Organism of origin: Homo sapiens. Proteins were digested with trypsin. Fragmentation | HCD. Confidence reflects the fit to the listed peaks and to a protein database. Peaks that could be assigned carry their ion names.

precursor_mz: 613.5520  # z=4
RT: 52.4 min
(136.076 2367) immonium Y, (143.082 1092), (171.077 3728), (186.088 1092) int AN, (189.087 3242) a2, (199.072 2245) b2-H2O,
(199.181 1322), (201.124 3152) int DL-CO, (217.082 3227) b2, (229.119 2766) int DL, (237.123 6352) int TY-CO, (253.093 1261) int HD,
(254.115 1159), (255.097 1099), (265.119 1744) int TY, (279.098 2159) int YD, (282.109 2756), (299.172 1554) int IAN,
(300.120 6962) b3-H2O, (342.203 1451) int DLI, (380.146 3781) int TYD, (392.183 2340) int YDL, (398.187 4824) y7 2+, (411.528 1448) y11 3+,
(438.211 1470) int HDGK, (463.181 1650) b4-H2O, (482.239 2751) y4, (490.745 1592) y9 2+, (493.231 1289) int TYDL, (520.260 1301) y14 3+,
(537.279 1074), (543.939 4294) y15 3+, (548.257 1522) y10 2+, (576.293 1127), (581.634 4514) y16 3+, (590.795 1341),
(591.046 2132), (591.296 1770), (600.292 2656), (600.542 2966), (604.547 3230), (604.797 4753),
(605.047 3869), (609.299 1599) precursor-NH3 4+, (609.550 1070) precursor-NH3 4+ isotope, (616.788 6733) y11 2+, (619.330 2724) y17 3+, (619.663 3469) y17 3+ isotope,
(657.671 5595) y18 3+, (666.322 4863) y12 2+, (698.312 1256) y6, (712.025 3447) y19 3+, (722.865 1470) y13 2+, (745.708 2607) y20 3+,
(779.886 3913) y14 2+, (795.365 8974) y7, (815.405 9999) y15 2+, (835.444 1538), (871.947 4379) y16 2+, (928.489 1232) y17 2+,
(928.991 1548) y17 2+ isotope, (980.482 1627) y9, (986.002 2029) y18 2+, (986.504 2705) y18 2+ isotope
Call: N[Deamidated]TTYDLIANIVHDGKPSEGSYR - 99%
Modified residues: deamidation on N1 | Elemental formula: C106H163N29O38 | Calculated mass: 2450.1714 Da | Precursor error: +3.1 ppm | Backbone bonds with an ion: 15 of 21 | Protein match: Ubiquitin carboxyl-terminal hydrolase 39 (USP39, Q53GS9) | Location: 494-515 | Organism: Homo sapiens | Observed mass: 2450.179 Da | Order taken from the database: N1-T2, G14-K15, S17-E18, G19-R22